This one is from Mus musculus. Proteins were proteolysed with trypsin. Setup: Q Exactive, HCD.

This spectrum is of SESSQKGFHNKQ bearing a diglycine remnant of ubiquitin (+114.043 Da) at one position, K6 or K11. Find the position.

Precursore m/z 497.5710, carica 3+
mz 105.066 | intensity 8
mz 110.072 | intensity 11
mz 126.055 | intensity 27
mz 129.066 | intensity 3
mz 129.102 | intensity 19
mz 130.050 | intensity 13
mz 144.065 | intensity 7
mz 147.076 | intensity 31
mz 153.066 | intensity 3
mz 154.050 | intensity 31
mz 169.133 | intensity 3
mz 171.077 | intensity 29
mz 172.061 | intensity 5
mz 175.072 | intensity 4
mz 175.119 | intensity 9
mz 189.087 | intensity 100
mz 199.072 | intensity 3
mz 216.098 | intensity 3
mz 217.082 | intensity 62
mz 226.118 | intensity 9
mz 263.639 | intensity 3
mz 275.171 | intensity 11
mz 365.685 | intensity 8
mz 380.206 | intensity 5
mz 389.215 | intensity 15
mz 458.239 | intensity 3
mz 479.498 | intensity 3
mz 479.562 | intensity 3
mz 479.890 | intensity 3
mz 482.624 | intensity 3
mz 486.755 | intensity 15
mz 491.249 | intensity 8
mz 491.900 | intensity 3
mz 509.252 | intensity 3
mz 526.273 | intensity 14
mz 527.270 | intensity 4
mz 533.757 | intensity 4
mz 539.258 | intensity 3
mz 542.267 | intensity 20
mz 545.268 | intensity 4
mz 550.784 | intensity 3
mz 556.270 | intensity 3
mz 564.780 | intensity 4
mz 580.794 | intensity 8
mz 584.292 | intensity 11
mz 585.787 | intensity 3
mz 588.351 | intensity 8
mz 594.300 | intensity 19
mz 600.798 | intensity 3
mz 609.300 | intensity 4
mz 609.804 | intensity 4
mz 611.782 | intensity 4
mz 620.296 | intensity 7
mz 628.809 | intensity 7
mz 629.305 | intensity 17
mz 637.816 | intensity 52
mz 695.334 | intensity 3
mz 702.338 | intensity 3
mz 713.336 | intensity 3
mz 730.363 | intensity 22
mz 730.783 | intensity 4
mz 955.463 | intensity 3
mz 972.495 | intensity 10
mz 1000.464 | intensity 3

K6 is the modified position, so the peptide reads SESSQK[+114.0429]GFHNKQ. Ion(s) y2 at 275.171, y4 at 526.273 and y6 at 730.363: match for K6, no match for K11.

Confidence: 0.99
Marked peaks: 147.076 (y1); 275.171 (y2); 389.215 (y3); 526.273 (y4); 263.639 (y4++); 730.363 (y6); 365.685 (y6++); 972.495 (y7); 486.755 (y7++); 550.784 (y8++); 594.300 (y9++); 637.816 (y10++); 702.338 (y11++); 217.082 (b2); 129.066 (y1-H2O); 130.050 (y1-NH3); 509.252 (y4-NH3); 713.336 (y6-NH3); 542.267 (y8-NH3++); 585.787 (y9-NH3++); 628.809 (y10-H2O++); 629.305 (y10-NH3++); 199.072 (b2-H2O); 189.087 (a2); 491.900 (precursor-NH3+++); 175.072 (internal SS); 216.098 (internal SQ); 380.206 (internal HNK); 458.239 (internal SQK[+114.0429]); 527.270 (internal FHNK); 545.268 (internal SSQK[+114.0429]); 584.292 (internal K[+114.0429]GFH); 110.072 (immonium H)